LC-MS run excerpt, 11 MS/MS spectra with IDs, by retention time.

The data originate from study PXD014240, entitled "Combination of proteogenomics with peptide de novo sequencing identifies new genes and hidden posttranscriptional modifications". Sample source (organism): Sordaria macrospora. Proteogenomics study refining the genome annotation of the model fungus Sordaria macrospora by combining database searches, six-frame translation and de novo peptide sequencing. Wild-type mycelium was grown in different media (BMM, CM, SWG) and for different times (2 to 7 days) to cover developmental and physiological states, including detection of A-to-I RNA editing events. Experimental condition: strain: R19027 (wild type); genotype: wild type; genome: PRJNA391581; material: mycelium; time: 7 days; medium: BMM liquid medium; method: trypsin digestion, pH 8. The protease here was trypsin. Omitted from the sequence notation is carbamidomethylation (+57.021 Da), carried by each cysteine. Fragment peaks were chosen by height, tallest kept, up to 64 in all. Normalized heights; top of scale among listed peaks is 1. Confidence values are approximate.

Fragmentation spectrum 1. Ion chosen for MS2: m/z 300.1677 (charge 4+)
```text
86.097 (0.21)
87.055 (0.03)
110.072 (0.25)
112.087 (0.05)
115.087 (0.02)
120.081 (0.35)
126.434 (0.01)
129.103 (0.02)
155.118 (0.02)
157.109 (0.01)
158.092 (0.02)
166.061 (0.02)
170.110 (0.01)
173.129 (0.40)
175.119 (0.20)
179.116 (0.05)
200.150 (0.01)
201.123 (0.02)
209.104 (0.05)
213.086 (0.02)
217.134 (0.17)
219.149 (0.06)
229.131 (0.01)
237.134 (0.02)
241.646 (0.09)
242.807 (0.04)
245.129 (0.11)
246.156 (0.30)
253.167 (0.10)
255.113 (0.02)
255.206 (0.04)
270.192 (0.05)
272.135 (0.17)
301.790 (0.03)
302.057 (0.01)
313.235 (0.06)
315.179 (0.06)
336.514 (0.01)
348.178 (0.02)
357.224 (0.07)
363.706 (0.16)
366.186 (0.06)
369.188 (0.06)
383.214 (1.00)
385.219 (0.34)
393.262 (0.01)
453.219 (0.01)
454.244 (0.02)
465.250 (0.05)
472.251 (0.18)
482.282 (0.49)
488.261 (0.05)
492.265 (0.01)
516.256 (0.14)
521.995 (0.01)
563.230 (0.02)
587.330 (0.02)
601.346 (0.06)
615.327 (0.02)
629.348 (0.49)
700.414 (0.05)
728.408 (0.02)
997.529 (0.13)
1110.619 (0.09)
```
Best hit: SLRDPFVHAR
Reliability: high
Lower-ranked matches: none close
Peak identities:
86.097: L/I immonium
110.072: H immonium
112.087: R-NH3 immonium
120.081: F immonium
157.109: y1-H2O
158.092: y1-NH3
170.110: b3-H2O++
173.129: a2
175.119: y1
179.116: b3++
201.123: b2
209.104: internal HA
213.086: internal DP
217.134: internal PF-CO
229.131: y2-NH3
237.134: internal VH
241.646: y4++
242.807: y6+++
245.129: internal PF
246.156: y2
270.192: internal LR
272.135: internal RD
315.179: y5++
357.224: b3
363.706: y6++
366.186: y3-NH3
369.188: internal RDP
383.214: y3
385.219: internal LRD
454.244: b4-H2O
472.251: b4
482.282: y4
516.256: internal RDPF
629.348: y5
997.529: y8
1110.619: y9

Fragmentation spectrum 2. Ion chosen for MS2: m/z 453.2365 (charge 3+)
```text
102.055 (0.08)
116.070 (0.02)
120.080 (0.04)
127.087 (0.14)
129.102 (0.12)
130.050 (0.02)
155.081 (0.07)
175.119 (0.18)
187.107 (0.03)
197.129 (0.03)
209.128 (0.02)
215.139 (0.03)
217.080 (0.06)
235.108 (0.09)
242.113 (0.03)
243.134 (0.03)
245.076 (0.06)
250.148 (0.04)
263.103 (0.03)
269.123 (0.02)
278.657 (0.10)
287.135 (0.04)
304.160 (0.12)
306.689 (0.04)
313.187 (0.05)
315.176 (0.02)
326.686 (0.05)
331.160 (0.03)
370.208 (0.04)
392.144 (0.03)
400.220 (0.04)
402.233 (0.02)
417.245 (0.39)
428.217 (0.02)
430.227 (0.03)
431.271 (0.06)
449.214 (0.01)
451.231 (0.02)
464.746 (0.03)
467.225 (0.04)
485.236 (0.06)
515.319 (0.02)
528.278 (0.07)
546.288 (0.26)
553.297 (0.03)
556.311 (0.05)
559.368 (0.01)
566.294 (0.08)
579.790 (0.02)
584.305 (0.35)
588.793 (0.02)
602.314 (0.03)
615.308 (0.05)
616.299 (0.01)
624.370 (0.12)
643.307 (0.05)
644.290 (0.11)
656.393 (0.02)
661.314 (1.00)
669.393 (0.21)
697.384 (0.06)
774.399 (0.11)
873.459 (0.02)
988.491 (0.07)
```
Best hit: QQQRDRELER
Reliability: fairly high
Lower-ranked matches: QQQRRDELER (very low)
Peak identities for the leading candidate:
102.055: E immonium
175.119: y1
209.128: y3++
287.135: y2-NH3
304.160: y2
400.220: y3-NH3
417.245: y3
528.278: y4-H2O
546.288: y4

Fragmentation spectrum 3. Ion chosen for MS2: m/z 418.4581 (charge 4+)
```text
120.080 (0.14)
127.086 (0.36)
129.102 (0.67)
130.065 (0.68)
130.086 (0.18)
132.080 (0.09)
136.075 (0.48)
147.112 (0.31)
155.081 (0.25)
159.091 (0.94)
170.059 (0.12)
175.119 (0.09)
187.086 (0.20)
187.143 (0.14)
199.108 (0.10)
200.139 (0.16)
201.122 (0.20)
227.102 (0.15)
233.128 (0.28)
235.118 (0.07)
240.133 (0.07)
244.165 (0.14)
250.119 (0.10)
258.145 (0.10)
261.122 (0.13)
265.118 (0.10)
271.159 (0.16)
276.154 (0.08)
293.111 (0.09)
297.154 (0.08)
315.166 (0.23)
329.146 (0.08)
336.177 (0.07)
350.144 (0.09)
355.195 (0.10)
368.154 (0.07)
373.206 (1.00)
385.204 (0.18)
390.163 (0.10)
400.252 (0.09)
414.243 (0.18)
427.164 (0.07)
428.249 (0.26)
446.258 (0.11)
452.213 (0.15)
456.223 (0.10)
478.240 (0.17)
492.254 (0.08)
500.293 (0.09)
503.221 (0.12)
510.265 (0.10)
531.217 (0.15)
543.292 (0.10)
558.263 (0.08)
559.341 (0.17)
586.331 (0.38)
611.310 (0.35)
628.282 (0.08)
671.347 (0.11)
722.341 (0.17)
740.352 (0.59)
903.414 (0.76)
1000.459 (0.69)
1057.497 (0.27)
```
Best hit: AKDIWGPYETHPEK
Reliability: high
Lower-ranked matches: none close
Peak identities:
127.086: internal GP-CO
129.102: y1-H2O
130.086: y1-NH3
136.075: Y immonium
147.112: y1
155.081: internal GP
159.091: W immonium
199.108: internal PE-CO
200.139: b2
227.102: internal PE
233.128: internal PY-CO
235.118: internal HP
258.145: y2-H2O
261.122: internal PY
265.118: internal YE-CO
276.154: y2
293.111: internal YE
297.154: b3-H2O
315.166: b3
336.177: b6++
350.144: internal ETH-H2O
355.195: y3-H2O
368.154: internal ETH
373.206: y3
390.163: internal PYE
400.252: a4
428.249: b4
452.213: y7++
492.254: y4-H2O
510.265: y4
531.217: internal YETH
543.292: internal KDIW
611.310: y5
671.347: b6
722.341: y6-H2O
740.352: y6
903.414: y7
1000.459: y8
1057.497: y9

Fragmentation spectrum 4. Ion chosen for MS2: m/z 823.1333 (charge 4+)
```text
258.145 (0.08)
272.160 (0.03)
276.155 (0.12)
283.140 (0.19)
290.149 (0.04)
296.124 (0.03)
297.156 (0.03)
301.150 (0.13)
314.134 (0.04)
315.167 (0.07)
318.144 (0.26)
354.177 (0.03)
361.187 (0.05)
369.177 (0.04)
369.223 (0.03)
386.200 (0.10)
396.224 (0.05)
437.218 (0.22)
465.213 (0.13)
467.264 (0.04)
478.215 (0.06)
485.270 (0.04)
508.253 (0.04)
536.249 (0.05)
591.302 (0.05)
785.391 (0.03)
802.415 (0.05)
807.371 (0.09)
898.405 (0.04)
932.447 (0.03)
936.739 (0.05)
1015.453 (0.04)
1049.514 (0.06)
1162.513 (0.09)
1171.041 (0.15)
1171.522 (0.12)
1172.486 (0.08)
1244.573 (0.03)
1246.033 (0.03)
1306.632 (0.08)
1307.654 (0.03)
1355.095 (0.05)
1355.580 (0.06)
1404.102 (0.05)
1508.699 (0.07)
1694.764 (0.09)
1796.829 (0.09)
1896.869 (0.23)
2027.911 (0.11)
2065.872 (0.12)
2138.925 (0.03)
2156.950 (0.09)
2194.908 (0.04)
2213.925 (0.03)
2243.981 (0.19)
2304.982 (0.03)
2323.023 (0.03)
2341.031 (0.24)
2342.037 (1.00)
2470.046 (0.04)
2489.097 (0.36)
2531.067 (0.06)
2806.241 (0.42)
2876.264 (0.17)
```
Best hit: VNSIAPGYFPSEMTTGESDEKNKSELSDEK
Reliability: high
Lower-ranked matches: none close
Peak identities:
258.145: y2-H2O
272.160: internal SIA
276.155: y2
283.140: b3-H2O
296.124: internal PSE-H2O
297.156: internal NSI-H2O
301.150: b3
314.134: internal PSE
315.167: internal NSI
318.144: internal PGY
386.200: internal NSIA
396.224: b4-H2O
465.213: internal PGYF
467.264: b5-H2O
478.215: y4
485.270: b5
591.302: y5
785.391: b8-NH3
802.415: b8
807.371: y7
898.405: y16++
932.447: b9-NH3
1049.514: y9
1162.513: y21-NH3++
1171.041: y21++
1244.573: y22++
1306.632: y11
1508.699: y13
1694.764: y15
1896.869: y17
2027.911: y18
2138.925: y19-H2O
2156.950: y19
2243.981: y20
2323.023: y21-H2O
2341.031: y21
2470.046: y22-H2O
2876.264: y26

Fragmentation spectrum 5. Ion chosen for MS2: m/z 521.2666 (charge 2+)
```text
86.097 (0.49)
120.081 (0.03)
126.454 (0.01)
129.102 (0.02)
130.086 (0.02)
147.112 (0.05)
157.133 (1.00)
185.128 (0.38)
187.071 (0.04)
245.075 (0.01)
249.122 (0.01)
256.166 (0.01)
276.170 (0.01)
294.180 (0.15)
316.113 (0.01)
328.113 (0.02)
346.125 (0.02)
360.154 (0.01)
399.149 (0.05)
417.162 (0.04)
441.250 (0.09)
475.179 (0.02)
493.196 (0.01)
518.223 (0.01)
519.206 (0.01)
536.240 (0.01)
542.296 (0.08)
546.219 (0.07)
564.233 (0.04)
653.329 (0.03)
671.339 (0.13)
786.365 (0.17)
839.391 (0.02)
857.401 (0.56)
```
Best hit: ALADETFFK
Reliability: high
Lower-ranked matches: none close
Peak identities:
86.097: L/I immonium
120.081: F immonium
129.102: y1-H2O
130.086: y1-NH3
147.112: y1
157.133: a2
185.128: b2
187.071: internal AD
245.075: internal DE
249.122: internal TF
256.166: b3
276.170: y2-H2O
294.180: y2
316.113: internal ADE
328.113: internal DET-H2O
346.125: internal DET
417.162: internal ADET
441.250: y3
493.196: internal DETF
542.296: y4
653.329: y5-H2O
671.339: y5
786.365: y6
839.391: y7-H2O
857.401: y7

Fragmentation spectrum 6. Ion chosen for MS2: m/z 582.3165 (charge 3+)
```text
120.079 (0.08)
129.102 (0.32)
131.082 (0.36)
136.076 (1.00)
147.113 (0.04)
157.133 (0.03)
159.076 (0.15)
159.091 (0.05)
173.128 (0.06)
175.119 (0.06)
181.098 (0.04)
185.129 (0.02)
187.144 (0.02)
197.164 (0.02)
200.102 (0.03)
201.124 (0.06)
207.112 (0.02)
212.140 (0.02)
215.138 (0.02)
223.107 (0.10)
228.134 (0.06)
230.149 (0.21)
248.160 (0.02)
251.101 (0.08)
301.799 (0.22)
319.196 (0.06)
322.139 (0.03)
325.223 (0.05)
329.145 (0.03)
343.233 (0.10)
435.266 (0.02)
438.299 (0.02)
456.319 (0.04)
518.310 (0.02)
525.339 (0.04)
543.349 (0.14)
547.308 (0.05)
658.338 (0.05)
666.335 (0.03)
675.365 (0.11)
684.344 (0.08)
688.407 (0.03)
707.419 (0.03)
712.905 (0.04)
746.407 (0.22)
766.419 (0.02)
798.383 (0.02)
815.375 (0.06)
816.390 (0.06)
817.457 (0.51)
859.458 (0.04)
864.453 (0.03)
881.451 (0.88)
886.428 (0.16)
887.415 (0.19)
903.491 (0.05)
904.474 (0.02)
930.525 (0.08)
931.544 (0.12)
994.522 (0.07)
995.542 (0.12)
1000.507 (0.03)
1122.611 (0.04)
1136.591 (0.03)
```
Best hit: SAYSITKLPTTM[+15.9949]LFR
Reliability: fairly high
Lower-ranked matches: none close
Peak identities:
120.079: F immonium
131.082: a2
136.076: Y immonium
159.076: b2
175.119: y1
322.139: b3
325.223: internal ITK-H2O
343.233: internal ITK
435.266: y3
456.319: internal ITKL
518.310: y4-CH4SO
817.457: y7-CH4SO
881.451: y7
994.522: y8

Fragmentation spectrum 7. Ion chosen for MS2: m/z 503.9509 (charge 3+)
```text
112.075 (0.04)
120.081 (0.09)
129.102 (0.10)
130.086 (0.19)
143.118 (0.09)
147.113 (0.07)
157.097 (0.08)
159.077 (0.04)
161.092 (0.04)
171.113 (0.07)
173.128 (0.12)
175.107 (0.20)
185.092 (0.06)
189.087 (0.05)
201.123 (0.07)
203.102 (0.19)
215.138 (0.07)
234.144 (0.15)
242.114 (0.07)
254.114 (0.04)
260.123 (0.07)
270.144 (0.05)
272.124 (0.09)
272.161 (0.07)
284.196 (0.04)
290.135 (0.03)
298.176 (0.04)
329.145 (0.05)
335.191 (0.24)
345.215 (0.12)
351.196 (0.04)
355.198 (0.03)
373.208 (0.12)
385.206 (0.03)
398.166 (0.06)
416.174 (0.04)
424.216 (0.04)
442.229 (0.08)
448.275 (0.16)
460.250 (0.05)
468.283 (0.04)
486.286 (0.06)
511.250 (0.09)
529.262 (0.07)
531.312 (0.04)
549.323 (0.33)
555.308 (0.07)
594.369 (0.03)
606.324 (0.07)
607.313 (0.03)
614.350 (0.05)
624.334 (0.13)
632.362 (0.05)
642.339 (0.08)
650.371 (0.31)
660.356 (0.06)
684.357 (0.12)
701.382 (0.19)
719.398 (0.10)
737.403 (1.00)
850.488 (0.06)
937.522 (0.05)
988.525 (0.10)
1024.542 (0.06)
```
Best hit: TTGILSSISTTLTSK
Reliability: high
Lower-ranked matches: none close
Peak identities:
129.102: y1-H2O
130.086: y1-NH3
143.118: internal GI-CO
147.113: y1
159.077: internal TG
161.092: internal ST-CO
171.113: internal GI
173.128: internal LS-CO
175.107: a2
185.092: b2-H2O
189.087: internal ST
201.123: internal LS
203.102: b2
215.138: internal TL
234.144: y2
242.114: b3-H2O
260.123: b3
272.124: internal STT-H2O
272.161: internal TGI
284.196: internal GIL
290.135: internal STT
335.191: y3
345.215: a4
355.198: b4-H2O
373.208: b4
448.275: y4
468.283: b5-H2O
486.286: b5
531.312: y5-H2O
549.323: y5
555.308: b6-H2O
632.362: y6-H2O
642.339: b7-H2O
650.371: y6
660.356: b7
719.398: y7-H2O
737.403: y7
850.488: y8
937.522: y9
1024.542: y10

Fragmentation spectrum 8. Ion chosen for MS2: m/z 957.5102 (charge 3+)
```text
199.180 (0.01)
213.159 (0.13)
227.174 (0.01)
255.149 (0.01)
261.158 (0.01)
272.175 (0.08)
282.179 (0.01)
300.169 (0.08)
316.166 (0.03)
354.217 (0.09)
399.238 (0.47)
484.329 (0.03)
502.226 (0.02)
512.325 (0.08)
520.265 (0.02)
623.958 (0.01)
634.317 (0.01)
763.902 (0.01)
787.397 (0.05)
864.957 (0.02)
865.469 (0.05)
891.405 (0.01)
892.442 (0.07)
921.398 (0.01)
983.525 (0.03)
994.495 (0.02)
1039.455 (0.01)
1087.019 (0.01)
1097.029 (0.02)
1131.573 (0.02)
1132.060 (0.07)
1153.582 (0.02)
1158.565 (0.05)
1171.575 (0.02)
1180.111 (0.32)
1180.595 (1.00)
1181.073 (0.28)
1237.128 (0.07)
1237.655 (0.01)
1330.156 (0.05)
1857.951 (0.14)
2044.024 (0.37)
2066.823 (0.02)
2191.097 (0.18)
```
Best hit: VLWLPAFGEETTSPVAATPIRPSTSSR
Reliability: fairly high
Lower-ranked matches: none close
Peak identities:
213.159: b2
272.175: internal LW-CO
282.179: internal LPA
300.169: internal LW
316.166: internal PAF
399.238: b3
484.329: a4
502.226: internal PAFGE
512.325: b4
634.317: y6
864.957: y17++
983.525: y9-NH3
1131.573: y22++
1171.575: y23-NH3++
1180.111: y23++
1857.951: y18
2044.024: y20
2191.097: y21

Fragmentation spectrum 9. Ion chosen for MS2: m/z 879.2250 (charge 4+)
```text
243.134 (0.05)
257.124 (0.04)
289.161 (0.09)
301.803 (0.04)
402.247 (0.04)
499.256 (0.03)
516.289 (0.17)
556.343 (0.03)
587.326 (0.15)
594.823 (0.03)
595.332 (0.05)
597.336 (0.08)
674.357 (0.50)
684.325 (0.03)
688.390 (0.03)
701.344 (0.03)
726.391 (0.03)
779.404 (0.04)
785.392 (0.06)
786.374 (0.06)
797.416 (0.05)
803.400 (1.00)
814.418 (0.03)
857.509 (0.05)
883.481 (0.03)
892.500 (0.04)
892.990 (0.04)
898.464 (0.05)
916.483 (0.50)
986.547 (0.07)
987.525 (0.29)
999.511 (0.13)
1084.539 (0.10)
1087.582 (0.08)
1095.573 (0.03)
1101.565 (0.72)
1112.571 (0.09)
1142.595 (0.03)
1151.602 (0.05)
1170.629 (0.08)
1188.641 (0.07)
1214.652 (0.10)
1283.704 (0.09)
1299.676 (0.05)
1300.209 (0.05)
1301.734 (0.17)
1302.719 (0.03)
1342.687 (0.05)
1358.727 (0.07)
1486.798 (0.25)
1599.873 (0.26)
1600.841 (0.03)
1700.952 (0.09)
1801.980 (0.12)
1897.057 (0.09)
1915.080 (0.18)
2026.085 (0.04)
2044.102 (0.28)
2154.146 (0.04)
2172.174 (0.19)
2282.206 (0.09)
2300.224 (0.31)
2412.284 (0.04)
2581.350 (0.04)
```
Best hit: KKVAESTLETTLGQITTLEQQINAIESANINR
Reliability: high
Lower-ranked matches: none close
Peak identities:
243.134: internal LE
257.124: internal QQ
289.161: y2
402.247: y3
499.256: y4-NH3
516.289: y4
556.343: b5
587.326: y5
594.823: b11++
674.357: y6
785.392: y7-H2O
786.374: y7-NH3
803.400: y7
857.509: b8
892.500: b17-H2O++
892.990: b17-NH3++
898.464: y8-H2O
916.483: y8
986.547: b9
987.525: y9
1084.539: y10-NH3
1087.582: b10
1101.565: y10
1170.629: b11-H2O
1188.641: b11
1214.652: y11
1283.704: b12-H2O
1301.734: b12
1342.687: y12
1358.727: b13
1486.798: b14
1599.873: b15
1700.952: b16
1801.980: b17
1897.057: b18-H2O
1915.080: b18
2026.085: b19-H2O
2044.102: b19
2154.146: b20-H2O
2172.174: b20
2282.206: b21-H2O
2300.224: b21
2581.350: b24-NH3

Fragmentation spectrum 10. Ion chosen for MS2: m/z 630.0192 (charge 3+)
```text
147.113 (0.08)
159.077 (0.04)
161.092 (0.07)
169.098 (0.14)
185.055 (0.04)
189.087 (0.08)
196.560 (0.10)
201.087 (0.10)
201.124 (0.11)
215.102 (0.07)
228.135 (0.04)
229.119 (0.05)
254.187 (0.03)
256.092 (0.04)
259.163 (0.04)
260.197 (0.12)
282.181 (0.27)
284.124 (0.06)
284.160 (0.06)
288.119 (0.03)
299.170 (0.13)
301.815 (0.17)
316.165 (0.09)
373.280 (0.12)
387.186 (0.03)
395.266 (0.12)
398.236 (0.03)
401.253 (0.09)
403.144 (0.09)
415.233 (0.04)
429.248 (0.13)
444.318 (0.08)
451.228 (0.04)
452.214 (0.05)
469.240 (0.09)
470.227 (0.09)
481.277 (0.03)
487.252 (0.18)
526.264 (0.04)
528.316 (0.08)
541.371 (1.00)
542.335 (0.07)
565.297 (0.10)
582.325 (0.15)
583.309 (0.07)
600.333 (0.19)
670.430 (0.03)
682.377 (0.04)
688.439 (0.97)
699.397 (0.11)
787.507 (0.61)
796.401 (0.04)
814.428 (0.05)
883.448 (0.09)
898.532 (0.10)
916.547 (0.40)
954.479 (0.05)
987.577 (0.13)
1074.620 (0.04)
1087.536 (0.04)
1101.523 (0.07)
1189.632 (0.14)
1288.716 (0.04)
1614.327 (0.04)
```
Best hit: TSLNALVDSAEVFPAIIK
Reliability: high
Lower-ranked matches: none close
Peak identities:
147.113: y1
159.077: internal SA
161.092: a2
169.098: internal PA
189.087: b2
201.087: internal AE
201.124: internal SL
215.102: internal VD
228.135: internal LN
229.119: internal EV
260.197: y2
282.181: internal PAI
284.160: b3-H2O
288.119: internal SAE
299.170: internal LNA
316.165: internal FPA
373.280: y3
387.186: internal SAEV
395.266: internal PAII
398.236: internal NALV
403.144: internal DSAE
415.233: internal VFPA
429.248: internal FPAI
444.318: y4
469.240: b5-H2O
470.227: b5-NH3
487.252: b5
541.371: y5
582.325: b6-H2O
583.309: b6-NH3
600.333: b6
682.377: b7-NH3
688.439: y6
699.397: b7
787.507: y7
814.428: b8
883.448: b9-H2O
898.532: y8-H2O
916.547: y8
954.479: b10-H2O
987.577: y9
1074.620: y10
1189.632: y11
1288.716: y12

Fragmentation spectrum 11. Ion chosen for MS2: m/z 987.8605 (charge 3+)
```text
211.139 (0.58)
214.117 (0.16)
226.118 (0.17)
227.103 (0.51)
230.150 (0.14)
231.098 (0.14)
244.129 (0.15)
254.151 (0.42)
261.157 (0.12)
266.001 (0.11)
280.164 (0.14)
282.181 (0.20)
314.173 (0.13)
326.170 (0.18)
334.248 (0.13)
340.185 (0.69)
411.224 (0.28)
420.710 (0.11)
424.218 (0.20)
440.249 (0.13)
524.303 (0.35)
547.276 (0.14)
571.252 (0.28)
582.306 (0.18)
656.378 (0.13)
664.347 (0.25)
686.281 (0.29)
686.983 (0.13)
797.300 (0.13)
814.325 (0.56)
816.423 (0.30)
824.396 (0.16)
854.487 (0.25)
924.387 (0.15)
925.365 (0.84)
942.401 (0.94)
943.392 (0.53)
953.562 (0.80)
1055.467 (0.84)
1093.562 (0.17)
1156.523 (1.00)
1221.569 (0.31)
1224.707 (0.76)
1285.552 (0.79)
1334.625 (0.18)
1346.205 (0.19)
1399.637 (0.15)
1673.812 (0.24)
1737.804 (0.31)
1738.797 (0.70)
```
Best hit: GTIPIAELTTKVPELLETIQQDM[+15.9949]YNK
Reliability: fairly high
Lower-ranked matches: none close
Peak identities:
227.103: internal PE
230.150: internal TK
231.098: internal ET
244.129: y2-NH3
254.151: b3-H2O
261.157: y2
282.181: internal PIA
326.170: internal VPE
340.185: internal PEL
411.224: internal PIAE
424.218: y3
524.303: internal PIAEL
571.252: y4
582.306: internal PELLE
686.281: y5
797.300: y6-NH3
814.325: y6
924.387: y7-H2O
925.365: y7-NH3
942.401: y7
1055.467: y8
1156.523: y9
1221.569: y10-CH4SO
1224.707: b12
1285.552: y10
1737.804: y14